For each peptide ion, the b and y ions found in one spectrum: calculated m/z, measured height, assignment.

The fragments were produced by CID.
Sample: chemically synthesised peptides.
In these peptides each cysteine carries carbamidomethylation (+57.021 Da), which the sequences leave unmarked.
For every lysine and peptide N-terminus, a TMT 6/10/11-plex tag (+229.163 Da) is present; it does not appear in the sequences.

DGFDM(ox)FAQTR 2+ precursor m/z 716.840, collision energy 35
276.167 1 y2
345.197 24 b1
402.219 3 b2
404.225 2 y3
475.262 4 y4
549.287 6 b3
622.331 4 y5
664.314 100 b4
769.366 52 y6
811.349 5 b5
884.393 5 y7
958.418 6 b6
1029.455 8 b7
1031.462 1 y8
1088.483 21 y9
1157.513 6 b8
1258.561 6 b9

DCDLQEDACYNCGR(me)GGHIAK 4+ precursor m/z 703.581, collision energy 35
252.164 2 y5+++
327.877 1 y7+++
345.197 5 b1
346.884 1 y8+++
349.232 3 y4++
376.276 12 y1
377.742 3 y5++
400.227 2 y9+++
406.253 1 y6++
438.242 3 y10+++
447.313 53 y2
491.311 2 y7++
492.596 9 y11+++
505.228 5 b2
519.822 15 y8++
545.940 17 y12+++
560.397 29 y3
569.619 29 y13+++
599.837 14 y9++
607.961 14 y14+++
620.255 58 b3
650.975 21 y15+++
656.859 38 y10++
697.456 4 y4
731.356 13 y17+++
733.339 44 b4
738.391 89 y11++
751.309 100 b17+++
754.477 3 y5
769.698 2 y18+++
789.003 29 b18+++
811.499 3 y6
812.682 11 b19+++
818.406 83 y12++
853.924 45 y13++
861.397 32 b5
911.438 47 y14++
975.959 48 y15++
981.616 1 y7
990.440 11 b6
1000.909 2 b14++
1029.419 2 b15++
1039.989 4 y16++
1057.930 16 b16++
1105.467 16 b7
1126.459 9 b17++
1176.504 15 b8
1218.520 2 b19++
1336.535 4 b9

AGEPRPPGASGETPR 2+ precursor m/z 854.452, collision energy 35
272.172 3 y2
301.207 3 b1
358.229 4 b2
373.219 15 y3
484.743 3 y10++
487.271 43 b3
559.283 1 y5
562.794 1 y11++
584.324 1 b4
603.825 1 b11++
611.320 100 y12++
646.315 2 y6
668.346 5 b12++
675.842 4 y13++
704.352 4 y14++
717.353 2 y7
718.870 7 b13++
740.425 22 b5
767.397 7 b14++
774.374 4 y8
837.478 24 b6
871.427 1 y9
968.480 44 y10
1062.589 1 b9
1149.621 1 b10
1206.643 3 b11
1221.633 32 y12
1335.685 27 b12
1436.733 7 b13
1533.786 4 b14